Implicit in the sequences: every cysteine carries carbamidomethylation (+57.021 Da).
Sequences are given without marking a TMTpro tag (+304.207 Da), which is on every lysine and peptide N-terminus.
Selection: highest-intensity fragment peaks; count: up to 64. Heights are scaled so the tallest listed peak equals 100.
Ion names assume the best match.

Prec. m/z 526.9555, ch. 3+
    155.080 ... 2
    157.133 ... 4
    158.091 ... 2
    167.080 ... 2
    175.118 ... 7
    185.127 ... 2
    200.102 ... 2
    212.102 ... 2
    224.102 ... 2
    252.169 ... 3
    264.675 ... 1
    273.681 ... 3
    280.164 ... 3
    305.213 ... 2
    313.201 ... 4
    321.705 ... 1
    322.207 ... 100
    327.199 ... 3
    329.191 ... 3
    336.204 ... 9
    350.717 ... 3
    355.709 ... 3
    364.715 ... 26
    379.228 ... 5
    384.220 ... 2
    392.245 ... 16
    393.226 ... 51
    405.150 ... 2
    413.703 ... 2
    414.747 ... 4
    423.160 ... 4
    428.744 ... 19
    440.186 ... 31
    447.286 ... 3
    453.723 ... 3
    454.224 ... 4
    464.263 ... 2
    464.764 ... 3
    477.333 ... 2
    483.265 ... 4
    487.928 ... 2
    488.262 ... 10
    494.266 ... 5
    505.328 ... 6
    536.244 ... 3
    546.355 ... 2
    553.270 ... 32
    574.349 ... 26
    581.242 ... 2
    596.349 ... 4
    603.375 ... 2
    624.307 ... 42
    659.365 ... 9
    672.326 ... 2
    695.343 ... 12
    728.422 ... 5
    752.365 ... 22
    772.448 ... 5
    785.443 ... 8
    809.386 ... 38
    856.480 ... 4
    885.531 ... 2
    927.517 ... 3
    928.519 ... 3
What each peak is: 659.365 = b4, 175.118 = y1, 772.448 = b5, 483.265 = y5-H3PO4, 596.349 = y6-H3PO4, 329.191 = y3, 447.286 = b2, 158.091 = y1-NH3, 305.213 = whole tag, 885.531 = b6, 581.242 = y5
Putative peptide: AAPDILIAT[Phospho]PGR
ID confidence: likely, 70%
Measured neutral mass: 1577.845 Da

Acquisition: Digest: trypsin. Fragmented using HCD.